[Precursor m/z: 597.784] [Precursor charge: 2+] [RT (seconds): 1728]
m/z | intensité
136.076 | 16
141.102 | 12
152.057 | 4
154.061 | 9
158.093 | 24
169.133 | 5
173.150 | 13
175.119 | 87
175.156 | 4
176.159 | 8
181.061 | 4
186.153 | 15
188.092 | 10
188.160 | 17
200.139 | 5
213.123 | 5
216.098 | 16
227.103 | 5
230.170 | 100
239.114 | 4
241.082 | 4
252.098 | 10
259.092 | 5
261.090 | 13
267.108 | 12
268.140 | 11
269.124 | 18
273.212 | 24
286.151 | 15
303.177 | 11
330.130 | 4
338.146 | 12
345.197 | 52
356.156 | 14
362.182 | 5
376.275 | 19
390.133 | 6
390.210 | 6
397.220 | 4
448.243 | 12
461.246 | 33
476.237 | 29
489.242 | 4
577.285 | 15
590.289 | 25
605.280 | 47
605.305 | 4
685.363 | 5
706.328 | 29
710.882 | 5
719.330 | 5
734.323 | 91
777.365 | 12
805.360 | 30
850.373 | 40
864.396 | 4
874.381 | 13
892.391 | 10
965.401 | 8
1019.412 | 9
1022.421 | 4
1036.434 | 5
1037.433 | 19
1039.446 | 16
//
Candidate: [+229.1629]-DMEEASQR
Match probability: 99%
Molecular formula: C44[13C]4H80N13[15N]O19S
Cleavages seen: 7 of 7
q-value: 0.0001
Source protein: Cyclin-dependent kinase inhibitor 1B (Cdkn1b, P46414)
Protein positions: 51-58
Residues whose order the peaks leave open: none
Fragment annotation: 175.119 [y1]; 303.177 [y2]; 390.210 [y3]; 461.246 [y4]; 590.289 [y5]; 719.330 [y6]; 850.373 [y7]; 345.197 [b1]; 476.237 [b2]; 605.280 [b3]; 734.323 [b4]; 805.360 [b5]; 892.391 [b6]; 158.093 [y1-NH3]; 286.151 [y2-NH3]; 874.381 [b6-H2O]; 448.243 [a2]; 577.285 [a3]; 706.328 [a4]; 777.365 [a5]; 864.396 [a6]; 216.098 [internal-SQ]; 241.082 [internal-EE-H2O]; 259.092 [internal-EE]; 261.090 [internal-ME]; 330.130 [internal-EEA]; 390.133 [internal-MEE]; 230.170 [cleaved tag]

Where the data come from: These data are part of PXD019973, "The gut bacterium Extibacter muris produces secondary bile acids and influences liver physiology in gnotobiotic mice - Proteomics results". Sample origin: Mus musculus. Experimental condition: material: liver. Proteins were cut into peptides with trypsin. Instrument of acquisition: Q Exactive HF.